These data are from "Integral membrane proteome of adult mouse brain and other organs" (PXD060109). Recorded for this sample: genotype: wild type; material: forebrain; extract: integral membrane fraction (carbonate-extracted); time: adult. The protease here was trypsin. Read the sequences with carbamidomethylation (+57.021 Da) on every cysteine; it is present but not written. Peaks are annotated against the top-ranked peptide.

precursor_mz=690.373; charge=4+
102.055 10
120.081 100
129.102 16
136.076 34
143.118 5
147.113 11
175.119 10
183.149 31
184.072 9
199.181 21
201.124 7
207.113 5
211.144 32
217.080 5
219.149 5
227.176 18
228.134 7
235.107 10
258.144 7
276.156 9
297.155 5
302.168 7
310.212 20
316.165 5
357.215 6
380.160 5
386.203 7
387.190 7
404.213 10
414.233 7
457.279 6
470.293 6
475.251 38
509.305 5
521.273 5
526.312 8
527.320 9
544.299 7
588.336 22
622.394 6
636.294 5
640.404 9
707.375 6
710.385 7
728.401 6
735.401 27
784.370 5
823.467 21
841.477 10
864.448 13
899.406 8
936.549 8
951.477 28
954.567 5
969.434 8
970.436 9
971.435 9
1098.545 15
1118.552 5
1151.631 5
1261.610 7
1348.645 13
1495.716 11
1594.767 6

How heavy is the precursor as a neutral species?
2757.463 Da, where the mass equals 4 times (m/z − 1.00728).

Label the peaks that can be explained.
y1 +K 147.113
y2 +E 276.156
y3 +Q 404.213
y4 +A 475.251
y5 +L 588.336
y6 +F 735.401
y7 +E 864.448
y8 +S 951.477
y9 +F 1098.545
y10 +Y 1261.610
y11 +S 1348.645
y12 +F 1495.716
y13 +V 1594.767
b2 +LL 227.176
b5 +SGV 470.293
b6 +G 527.320
b7 +I 640.404
b10 +GGS 841.477
b11 +I 954.567
y1-H2O 129.102
y2-H2O 258.144
y3-H2O 386.203
y3-NH3 387.190
b6-H2O 509.305
b7-H2O 622.394
b10-H2O 823.467
b11-H2O 936.549
a2 199.181
internal-IP-CO 183.149
internal-LS 201.124
internal-FS-CO 207.113
internal-IP 211.144
internal-SE 217.080
internal-GIG 228.134
internal-FS 235.107
internal-PIV 310.212
internal-LSGV 357.215
internal-PIVF 457.279
internal-PIVFSY 707.375
immonium E 102.055
immonium F 120.081
immonium Y 136.076

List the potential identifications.
LLSGVGIGGSIPIVFSYFSEFLAQEK
Certainty: confident
Other possibilities: none close

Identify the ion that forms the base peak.
m/z 120.081, ion immonium F, the immonium ion of phenylalanine.

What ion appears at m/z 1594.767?
m/z 1594.767, ion y13, the last 13 residues (VFSYFSEFLAQEK), charge 1+.

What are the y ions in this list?
y1, y2, y3, y4, y5, y6, y7, y8, y9, y10, y11, y12 and y13.

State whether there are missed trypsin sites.
Missed sites: 0.